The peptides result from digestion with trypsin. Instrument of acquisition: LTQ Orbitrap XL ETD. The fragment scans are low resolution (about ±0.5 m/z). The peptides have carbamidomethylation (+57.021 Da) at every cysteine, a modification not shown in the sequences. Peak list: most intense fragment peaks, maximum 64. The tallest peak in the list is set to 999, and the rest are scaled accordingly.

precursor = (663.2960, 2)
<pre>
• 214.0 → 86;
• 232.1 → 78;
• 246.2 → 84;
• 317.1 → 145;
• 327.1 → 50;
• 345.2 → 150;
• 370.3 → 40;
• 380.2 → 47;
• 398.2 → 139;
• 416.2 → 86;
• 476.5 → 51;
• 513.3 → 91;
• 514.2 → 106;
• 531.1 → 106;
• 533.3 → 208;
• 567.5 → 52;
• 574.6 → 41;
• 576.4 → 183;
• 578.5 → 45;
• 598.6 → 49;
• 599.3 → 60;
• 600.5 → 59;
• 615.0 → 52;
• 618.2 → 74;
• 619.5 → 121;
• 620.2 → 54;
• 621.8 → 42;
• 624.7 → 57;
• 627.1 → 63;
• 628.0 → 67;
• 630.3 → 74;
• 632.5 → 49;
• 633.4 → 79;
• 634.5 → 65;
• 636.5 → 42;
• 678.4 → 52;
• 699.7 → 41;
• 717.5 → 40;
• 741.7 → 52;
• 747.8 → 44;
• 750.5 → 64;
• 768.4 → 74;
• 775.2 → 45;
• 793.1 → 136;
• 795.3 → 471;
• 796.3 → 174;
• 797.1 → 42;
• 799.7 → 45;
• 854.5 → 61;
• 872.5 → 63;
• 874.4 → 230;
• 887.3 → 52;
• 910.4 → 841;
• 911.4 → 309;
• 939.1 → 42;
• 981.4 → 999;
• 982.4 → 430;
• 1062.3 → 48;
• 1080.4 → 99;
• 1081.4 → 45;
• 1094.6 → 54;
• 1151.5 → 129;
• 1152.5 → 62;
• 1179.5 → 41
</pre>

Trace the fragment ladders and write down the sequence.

The precursor, m/z 663.2960 with charge state 2+, has neutral mass 1324.577 Da.

From the C-terminus, the y series, with water plus one proton (19.018) as its origin:
y2 246.2: +227.2 = a gap, perhaps A + R, or K/Q + V, or L/I + N
y ion 533.3: +287.1 = a gap, perhaps M + R, or T + W
y ion 795.3: +262.0 = a gap, perhaps D + F, or D + M(+15.99), or M + M, or V + Y
y ion 910.4: +115.1 = D
y ion 981.4: +71.0 = A
y ion 1094.6: +113.2 = L/I
y ion 1151.5: +56.9 = G
Last y ion to whole peptide (MH+): 174.1 = a gap consistent with S + S

b series, read from the N-terminus, beginning at a proton (1.007):
b ion 232.1: +231.1 = a gap, perhaps A + C(+57.02)
b ion 345.2: +113.1 = L/I
b ion 416.2: +71.0 = A
b ion 531.1: +114.9 = D
b ion 678.4: +147.3 = F
b ion 1080.4: +402.0 = residues left unassigned
b ion 1179.5: +99.1 = V
Last b ion to whole peptide (MH+, less water): 128.1 = K/Q

Given the precursor mass, the b ion at 678.4 and the y ion at 533.3 break bonds that are 114.9 apart: D

Result: <174.1>GLADFD<287.1>V(K/Q), incomplete where a mass is shown. I and L are not distinguished.

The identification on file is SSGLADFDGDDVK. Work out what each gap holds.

174.1: SS, 174.064 by calculation
287.1: GDD, 287.075 by calculation
Its calculated mass is 1324.578 Da, and the precursor gives 1324.577.

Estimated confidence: very strong
Interpreted peaks: b3-H2O (214.0); b3 (232.1); y2 (246.2); a4 (317.1); b4-H2O (327.1); b4 (345.2); b5-H2O (398.2); b5 (416.2); b6-H2O (513.3); b6-NH3 (514.2); b6 (531.1); y5 (533.3); y11++ (576.4); y6-H2O (630.3); b7 (678.4); y7 (795.3); y7 isotope (796.3); y8 (910.4); y8 isotope (911.4); y9 (981.4); y9 isotope (982.4); b11-H2O (1062.3); b11 (1080.4); b11 isotope (1081.4); y10 (1094.6); y11 (1151.5); y11 isotope (1152.5); b12 (1179.5)